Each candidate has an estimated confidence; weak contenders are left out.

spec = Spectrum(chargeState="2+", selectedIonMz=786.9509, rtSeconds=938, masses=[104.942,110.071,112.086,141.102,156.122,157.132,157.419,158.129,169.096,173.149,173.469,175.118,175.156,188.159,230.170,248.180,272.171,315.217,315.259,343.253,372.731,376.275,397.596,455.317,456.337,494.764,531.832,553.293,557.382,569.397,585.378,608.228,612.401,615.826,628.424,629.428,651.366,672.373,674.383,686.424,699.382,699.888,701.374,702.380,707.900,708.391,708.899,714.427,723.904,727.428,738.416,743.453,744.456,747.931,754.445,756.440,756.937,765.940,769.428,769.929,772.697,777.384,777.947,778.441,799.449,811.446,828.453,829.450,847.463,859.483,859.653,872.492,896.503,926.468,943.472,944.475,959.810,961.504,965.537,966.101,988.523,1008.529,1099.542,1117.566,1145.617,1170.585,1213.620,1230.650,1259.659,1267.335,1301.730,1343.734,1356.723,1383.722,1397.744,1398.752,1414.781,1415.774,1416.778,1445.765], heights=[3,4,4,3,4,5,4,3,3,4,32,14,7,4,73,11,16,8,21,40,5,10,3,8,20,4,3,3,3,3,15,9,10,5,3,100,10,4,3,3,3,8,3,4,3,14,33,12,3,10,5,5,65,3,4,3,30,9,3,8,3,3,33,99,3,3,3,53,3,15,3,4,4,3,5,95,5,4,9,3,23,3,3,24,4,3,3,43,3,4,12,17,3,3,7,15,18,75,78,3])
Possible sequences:
- (+229.16)-LLEEDDK(+229.16)PR (99%)
PTMs: a TMT 6/10/11-plex tag on the N-terminus and a TMT 6/10/11-plex tag on K7
Explained intensity: 60%
Bonds covered: 8 of 8
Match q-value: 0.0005
Protein match: FAD-dependent oxidoreductase 2 FAD-binding domain-containing protein (CTHT_0020680, G0S3E1)
Neutral mass: 1571.887 Da
Stretches of unproven order: none
Peak identities: Imm-R-NH3 (112.086); y1 (175.118); tag ion (230.170); y2 (272.171); a1 (315.259); b1 (343.253); y4++ (372.731); internal-K(+229.16)P (455.317); b2 (456.337); y6++ (494.764); a3 (557.382); b3 (585.378); y3-NH3 (612.401); y8++ (615.826); y3 (629.428); b7++ (651.366); a4 (686.424); b4 (714.427); y4-NH3 (727.428); y4 (744.456); prec-H2O++ (777.947); prec-NH3++ (778.441); b5 (829.450); y5 (859.483); b6-H2O (926.468); b6 (944.475); y6 (988.523); y7 (1117.566); y8-NH3 (1213.620); y8 (1230.650); b7 (1301.730)

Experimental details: Material from Thermochaetoides thermophila was analysed. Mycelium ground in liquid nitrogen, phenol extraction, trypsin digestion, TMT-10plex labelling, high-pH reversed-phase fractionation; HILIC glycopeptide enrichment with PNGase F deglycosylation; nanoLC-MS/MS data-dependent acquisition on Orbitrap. Conditions of this sample: strain: CGMCC 3.17990; material: mycelium; medium: CCM medium; time: 3 days growth; temperature: 30, 50 and 55 °C mixed in one TMT set; fraction: 5. The proteins had been digested by trypsin. Fragmentation was carried out by HCD, with Q Exactive Plus as the instrument.